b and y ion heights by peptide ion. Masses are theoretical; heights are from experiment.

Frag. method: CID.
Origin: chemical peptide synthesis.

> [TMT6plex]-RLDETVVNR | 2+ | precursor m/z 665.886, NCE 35
614.3823 -> 100 (b3); 717.3890 -> 73 (y6); 588.3464 -> 46 (y5);
1156.6523 -> 20 (b8); 945.5000 -> 19 (y8); 743.4249 -> 15 (b4);
578.8298 -> 13 (b8 2+); 386.2713 -> 11 (b1); 832.4159 -> 6 (y7);
1042.6094 -> 6 (b7); 472.2741 -> 5 (b6 2+); 521.8083 -> 5 (b7 2+);
943.5410 -> 5 (b6); 499.3554 -> 4 (b2); 388.2303 -> 3 (y3);
422.7399 -> 3 (b5 2+); 487.2987 -> 3 (y4); 289.1619 -> 1 (y2);
372.2161 -> 1 (b4 2+); 473.2536 -> 1 (y8 2+); 844.4726 -> 1 (b5)

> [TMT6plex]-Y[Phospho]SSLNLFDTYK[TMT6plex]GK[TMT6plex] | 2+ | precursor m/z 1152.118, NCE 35
1054.6661 -> 100 (y5); 1249.5703 -> 68 (b8); 1134.5433 -> 41 (b7);
1169.6930 -> 26 (y6); 987.4750 -> 20 (b6); 874.3909 -> 15 (b5);
790.5551 -> 14 (y3); 1316.7615 -> 13 (y7); 953.6184 -> 9 (y4);
1429.8456 -> 9 (y8); 433.2972 -> 8 (y2); 1543.8884 -> 8 (y9);
473.1999 -> 6 (b1); 760.3480 -> 5 (b4); 872.5059 -> 5 (y11 2+);
916.0219 -> 5 (y12 2+); 376.2757 -> 4 (y1); 935.9733 -> 4 (b11 2+);
964.4840 -> 4 (b12 2+); 1656.9725 -> 4 (y10); 772.4479 -> 3 (y9 2+);
828.9899 -> 3 (y10 2+); 1831.0366 -> 3 (y12); 1870.9392 -> 3 (b11);
560.2319 -> 2 (b2); 647.2639 -> 2 (b3); 1744.0045 -> 2 (y11);
1927.9607 -> 2 (b12); 715.4264 -> 1 (y8 2+); 1350.6180 -> 1 (b9);
1513.6814 -> 1 (b10)

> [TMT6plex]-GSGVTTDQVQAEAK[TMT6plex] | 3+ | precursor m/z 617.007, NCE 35
376.2757 -> 100 (y1); 576.3555 -> 87 (y3); 447.3128 -> 81 (y2);
647.3926 -> 52 (y4); 775.4511 -> 31 (y5); 1074.5629 -> 30 (b9);
530.3136 -> 28 (b4); 847.4359 -> 28 (b7); 975.4944 -> 26 (b8);
738.3988 -> 22 (y12 2+); 559.3062 -> 19 (y8 2+); 732.4089 -> 15 (b6);
631.3613 -> 13 (b5); 388.2292 -> 11 (y5 2+); 437.7634 -> 11 (y6 2+);
501.7927 -> 7 (y7 2+); 874.5195 -> 7 (y6); 1202.6215 -> 7 (b10);
324.1999 -> 4 (y4 2+); 374.2237 -> 4 (b2); 431.2452 -> 4 (b3);
660.3538 -> 4 (y10 2+); 781.9148 -> 4 (y13 2+)

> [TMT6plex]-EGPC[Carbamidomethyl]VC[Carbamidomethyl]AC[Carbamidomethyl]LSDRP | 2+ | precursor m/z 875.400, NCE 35
818.3825 -> 100 (y7); 1478.6276 -> 60 (b11); 1391.5864 -> 46 (y12);
772.3861 -> 41 (b5); 978.4131 -> 24 (y8); 359.2128 -> 22 (b1);
272.1717 -> 19 (y2); 673.3177 -> 18 (b4); 1334.5649 -> 17 (y11);
1163.4845 -> 16 (b8); 747.3454 -> 14 (y6); 416.2343 -> 11 (b2);
1003.4539 -> 11 (b7); 1077.4816 -> 11 (y9); 1276.5686 -> 11 (b9);
932.4167 -> 10 (b6); 474.2307 -> 9 (y4); 587.3148 -> 9 (y5);
696.2969 -> 8 (y12 2+); 619.2598 -> 5 (y10 2+); 513.2870 -> 4 (b3);
667.7861 -> 4 (y11 2+); 1363.6006 -> 3 (b10); 1237.5122 -> 2 (y10);
374.1763 -> 1 (y6 2+)

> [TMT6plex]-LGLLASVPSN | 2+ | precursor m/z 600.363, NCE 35
883.5814 -> 100 (b7); 317.1456 -> 67 (y3); 416.2140 -> 3 (y4);
513.3598 -> 3 (b3); 697.4810 -> 3 (b5); 784.5130 -> 3 (b6);
220.0928 -> 2 (y2); 503.2460 -> 2 (y5); 574.2831 -> 1 (y6);
1067.6663 -> 1 (b9)

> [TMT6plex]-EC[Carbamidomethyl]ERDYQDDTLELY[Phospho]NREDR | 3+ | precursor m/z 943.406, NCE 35
720.7986 -> 100 (b9 2+); 663.2851 -> 94 (b8 2+); 1327.5494 -> 54 (b18 2+);
1287.5729 -> 36 (y9); 919.4141 -> 32 (b5); 892.3857 -> 22 (b12 2+);
1388.6206 -> 20 (y10); 1270.0359 -> 18 (b17 2+); 752.3274 -> 16 (y11 2+);
1325.5630 -> 15 (b8); 460.2107 -> 14 (b5 2+); 694.8139 -> 12 (y10 2+);
1503.6476 -> 12 (y11); 827.8644 -> 11 (b11 2+); 955.4019 -> 11 (y14 2+);
1045.4463 -> 11 (y7); 771.3224 -> 9 (b10 2+); 804.3871 -> 9 (b4);
932.3622 -> 9 (y6); 1440.5898 -> 9 (b9); 648.2861 -> 8 (b3);
689.3325 -> 7 (y5); 809.8409 -> 7 (y12 2+); 359.2128 -> 6 (b1);
605.7717 -> 6 (b7 2+); 1012.9153 -> 5 (y15 2+); 290.1459 -> 4 (y2);
1174.4889 -> 4 (y8); 1235.5024 -> 4 (y18 2+); 523.2267 -> 3 (y7 2+);
541.7424 -> 3 (b6 2+); 587.7480 -> 3 (y8 2+); 644.2901 -> 3 (y9 2+);
1070.4426 -> 3 (b14 2+); 1082.4774 -> 3 (b6); 1090.9658 -> 3 (y16 2+);
1127.4641 -> 3 (b15 2+); 1205.5146 -> 3 (b16 2+); 1210.5360 -> 3 (b7);
519.2435 -> 2 (b2); 948.9278 -> 2 (b13 2+); 1155.4872 -> 2 (y17 2+);
402.6972 -> 1 (b4 2+); 419.1885 -> 1 (y3); 575.2896 -> 1 (y4);
1541.6376 -> 1 (b10); 1654.7217 -> 1 (b11); 1909.7964 -> 1 (y14)

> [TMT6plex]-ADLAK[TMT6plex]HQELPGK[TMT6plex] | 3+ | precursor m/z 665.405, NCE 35
732.9324 -> 100 (b9 2+); 530.3500 -> 83 (y3); 611.8691 -> 47 (b7 2+);
547.8398 -> 39 (b6 2+); 676.3903 -> 37 (b8 2+); 789.9902 -> 35 (y10 2+);
643.4340 -> 33 (y4); 416.2343 -> 24 (b2); 479.3103 -> 19 (b5 2+);
376.2757 -> 14 (y1); 772.4766 -> 14 (y5); 529.3184 -> 9 (b3);
697.9296 -> 8 (y8 2+); 809.9695 -> 8 (b11 2+); 847.5037 -> 8 (y11 2+);
900.5352 -> 8 (y6); 519.3007 -> 6 (y7 2+); 600.3555 -> 6 (b4);
1037.5941 -> 6 (y7); 433.2972 -> 5 (y2); 957.6133 -> 5 (b5);
301.2073 -> 4 (b1); 781.4587 -> 4 (b10 2+); 1464.8575 -> 2 (b9);
1094.6722 -> 1 (b6); 1465.8892 -> 1 (y9)

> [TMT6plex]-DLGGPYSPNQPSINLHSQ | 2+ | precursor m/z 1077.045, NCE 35
1004.0103 -> 100 (b17 2+); 1258.6266 -> 65 (b10); 919.4723 -> 56 (b7);
895.4632 -> 47 (y8); 960.4943 -> 47 (b16 2+); 832.4402 -> 30 (b6);
1234.6174 -> 27 (y11); 1023.5218 -> 23 (y9); 1130.5680 -> 22 (b9);
345.1971 -> 18 (b1); 1782.9224 -> 16 (b15); 1321.6495 -> 15 (y12);
904.9500 -> 13 (y17 2+); 1555.7954 -> 13 (b13); 572.3242 -> 12 (b4);
1808.8926 -> 11 (y17); 458.2812 -> 10 (b2); 598.2944 -> 9 (y5);
1442.7113 -> 9 (b12); 1669.8383 -> 9 (b14); 515.3027 -> 8 (b3);
371.1674 -> 7 (y3); 1581.7656 -> 7 (y14); 1016.5250 -> 6 (b8);
1638.7871 -> 6 (y15); 669.3769 -> 5 (b5); 1137.5647 -> 5 (y10);
1695.8085 -> 5 (y16); 711.3784 -> 4 (y6); 819.8972 -> 4 (y15 2+);
848.4079 -> 4 (y16 2+); 484.2514 -> 3 (y4); 661.3284 -> 3 (y12 2+);
798.4105 -> 3 (y7); 1355.6793 -> 3 (b11); 1484.7129 -> 3 (y13);
742.8600 -> 2 (y13 2+); 512.2645 -> 1 (y9 2+); 569.2860 -> 1 (y10 2+);
617.8124 -> 1 (y11 2+); 791.3864 -> 1 (y14 2+)

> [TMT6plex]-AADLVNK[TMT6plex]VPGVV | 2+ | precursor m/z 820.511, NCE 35
635.4002 -> 100 (b8 2+); 585.8660 -> 51 (b7 2+); 761.9715 -> 35 (b11 2+);
487.2714 -> 29 (b3); 1269.7931 -> 19 (b8); 712.4373 -> 18 (b10 2+);
1153.7506 -> 16 (y9); 699.4238 -> 11 (b5); 600.3555 -> 10 (b4);
941.5981 -> 10 (y7); 371.2289 -> 6 (y4); 1040.6665 -> 6 (y8);
1170.7247 -> 6 (b7); 301.2073 -> 5 (b1); 372.2444 -> 4 (b2);
414.2812 -> 4 (y6 2+); 471.3027 -> 4 (y7 2+); 670.4109 -> 4 (y11 2+);
1268.7776 -> 4 (y10); 683.9266 -> 3 (b9 2+); 577.3790 -> 2 (y9 2+);
813.4668 -> 2 (b6); 827.5552 -> 2 (y6); 1339.8147 -> 2 (y11)

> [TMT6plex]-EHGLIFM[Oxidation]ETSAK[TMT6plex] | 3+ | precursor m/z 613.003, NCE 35
534.3448 -> 100 (y3); 537.2862 -> 97 (b7 2+); 652.3314 -> 94 (b9 2+);
447.3128 -> 91 (y2); 376.2757 -> 78 (y1); 601.8075 -> 74 (b8 2+);
635.3926 -> 66 (y4); 779.4613 -> 63 (b5); 764.4351 -> 46 (y5);
586.3151 -> 45 (y8 2+); 695.8474 -> 44 (b10 2+); 529.7731 -> 28 (y7 2+);
390.2343 -> 27 (b5 2+); 731.3659 -> 27 (b11 2+); 666.3773 -> 25 (b4);
926.5297 -> 24 (b6); 463.7685 -> 23 (b6 2+); 333.6923 -> 14 (b4 2+);
911.4705 -> 14 (y6); 456.2389 -> 12 (y6 2+); 496.2717 -> 12 (b2);
277.1502 -> 8 (b3 2+); 553.2932 -> 6 (b3); 1058.5389 -> 5 (y7);
1073.5651 -> 5 (b7); 248.6395 -> 4 (b2 2+); 359.2128 -> 4 (b1);
671.3679 -> 4 (y10 2+); 739.8974 -> 3 (y11 2+)

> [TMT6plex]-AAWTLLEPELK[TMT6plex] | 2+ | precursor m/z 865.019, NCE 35
715.4551 -> 100 (y4); 1014.5822 -> 63 (b7); 844.4977 -> 29 (y5);
772.4555 -> 28 (b5); 489.3598 -> 27 (y2); 885.5396 -> 27 (b6);
376.2757 -> 22 (y1); 957.5818 -> 21 (y6); 659.3714 -> 17 (b4);
558.3237 -> 14 (b3); 1171.7135 -> 14 (y8); 1070.6659 -> 13 (y7);
1240.6775 -> 13 (b9); 1353.7616 -> 13 (b10); 301.2073 -> 12 (b1);
372.2444 -> 12 (b2); 1428.8300 -> 11 (y10); 1357.7928 -> 9 (y9);
618.4024 -> 3 (y3); 1111.6349 -> 2 (b8); 679.4001 -> 1 (y9 2+)

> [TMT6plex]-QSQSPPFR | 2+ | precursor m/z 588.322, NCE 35
660.3514 -> 100 (b4); 573.3194 -> 67 (b3); 818.4155 -> 55 (y7);
516.2929 -> 47 (y4); 1001.5254 -> 31 (b7); 358.2288 -> 29 (b1);
603.3250 -> 26 (y5); 445.2608 -> 14 (b2); 731.3835 -> 10 (y6);
322.1874 -> 9 (y2); 175.1190 -> 8 (y1); 419.2401 -> 7 (y3);
757.4042 -> 4 (b5); 258.6501 -> 1 (y4 2+); 854.4570 -> 1 (b6)

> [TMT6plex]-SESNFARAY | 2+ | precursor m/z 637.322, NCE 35
511.2668 -> 100 (b7 2+); 647.3198 -> 30 (b4); 794.3882 -> 30 (b5);
828.3999 -> 30 (y7); 533.2769 -> 25 (b3); 865.4253 -> 25 (b6);
446.2448 -> 24 (b2); 546.7854 -> 24 (b8 2+); 957.4424 -> 10 (y8);
317.2022 -> 7 (b1); 480.2565 -> 5 (y4); 627.3250 -> 5 (y5);
253.1183 -> 4 (y2); 741.3679 -> 4 (y6); 409.2194 -> 3 (y3)